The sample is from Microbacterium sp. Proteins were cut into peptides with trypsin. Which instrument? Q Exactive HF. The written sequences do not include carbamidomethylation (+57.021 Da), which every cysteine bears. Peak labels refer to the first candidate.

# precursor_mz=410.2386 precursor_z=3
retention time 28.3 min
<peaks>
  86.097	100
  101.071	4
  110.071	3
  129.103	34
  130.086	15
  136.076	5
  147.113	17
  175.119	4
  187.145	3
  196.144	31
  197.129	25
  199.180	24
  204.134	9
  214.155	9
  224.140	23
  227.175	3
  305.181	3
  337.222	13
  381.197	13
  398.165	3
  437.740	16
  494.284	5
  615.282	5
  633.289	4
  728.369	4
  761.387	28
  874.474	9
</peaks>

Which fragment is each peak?
y1 at 147.11; y2 at 204.13; y3 at 305.18; y7 at 761.39; y7 2+ at 381.20; y8 at 874.47; y8 2+ at 437.74; y9 2+ at 494.28; y1-H2O at 129.10; y1-NH3 at 130.09; b2-H2O at 224.14; b3-H2O at 337.22; a1 at 101.07; a2 at 214.16; internal-LI-CO at 199.18; internal-LI at 227.18; imm(L/I) at 86.10

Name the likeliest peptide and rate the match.
QLIIGDRQTGK
Chance of being right: 0.99

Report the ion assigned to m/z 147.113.
The signal at m/z 147.113 is annotated y1: the last residue (K), charge 1+.